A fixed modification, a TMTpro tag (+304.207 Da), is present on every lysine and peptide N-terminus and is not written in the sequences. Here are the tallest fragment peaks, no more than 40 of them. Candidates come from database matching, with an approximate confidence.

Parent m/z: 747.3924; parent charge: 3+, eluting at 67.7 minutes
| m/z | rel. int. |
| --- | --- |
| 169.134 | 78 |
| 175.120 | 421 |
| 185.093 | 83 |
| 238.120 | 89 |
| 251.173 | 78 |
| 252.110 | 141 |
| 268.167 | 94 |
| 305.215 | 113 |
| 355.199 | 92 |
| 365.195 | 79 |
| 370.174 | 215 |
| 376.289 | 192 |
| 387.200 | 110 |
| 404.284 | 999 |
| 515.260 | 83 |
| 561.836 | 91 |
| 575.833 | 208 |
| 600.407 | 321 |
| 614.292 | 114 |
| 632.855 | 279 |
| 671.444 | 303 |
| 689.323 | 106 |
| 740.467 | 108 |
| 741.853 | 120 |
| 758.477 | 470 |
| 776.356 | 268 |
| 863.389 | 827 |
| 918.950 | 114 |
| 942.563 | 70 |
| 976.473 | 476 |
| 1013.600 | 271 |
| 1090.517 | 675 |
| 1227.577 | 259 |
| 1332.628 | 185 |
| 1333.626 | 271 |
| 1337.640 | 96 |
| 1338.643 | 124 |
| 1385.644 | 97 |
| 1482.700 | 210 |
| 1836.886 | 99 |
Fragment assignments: 175.12 y1, 387.20 y3, 515.26 y5, 689.32 y7, 776.36 y8, 863.39 y9, 976.47 y10, 1090.52 y11, 1227.58 y12, 614.29 y12 2+, 1385.64 y14, 1482.70 y15, 741.85 y15 2+, 1836.89 y19, 918.95 y19 2+, 404.28 b1, 600.41 b3, 671.44 b4, 758.48 b5, 942.56 b7, 1013.60 b8, 575.83 b9 2+, 632.86 b10 2+, 370.17 y3-NH3, 740.47 b5-H2O, 376.29 a1, 185.09 internal-SP, 252.11 internal-HN, 268.17 internal-PVA, 355.20 internal-PVAS, 365.20 internal-HNI, 305.22 intact tag
Sequence: VPVASPSAHNISSSSGAPDR 99%
Chemical formula: C88[13C]7H155N27[15N]2O33; Calculated monoisotopic mass: 2239.1518 Da; Mass error: +1.6 ppm; Cleavages seen: 15 of 19; Protein: Serine/threonine-protein kinase MARK2 (Mark2, Q05512); Location: 562-581; Organism: Mus musculus; Observed mass: 2239.155 Da

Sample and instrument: Sample species: Mus musculus. The sample: run type: fraction series; material: hippocampus; fraction: 40. Digested with trypsin. The spectra come from Orbitrap Exploris 480, and fragmentation was by HCD.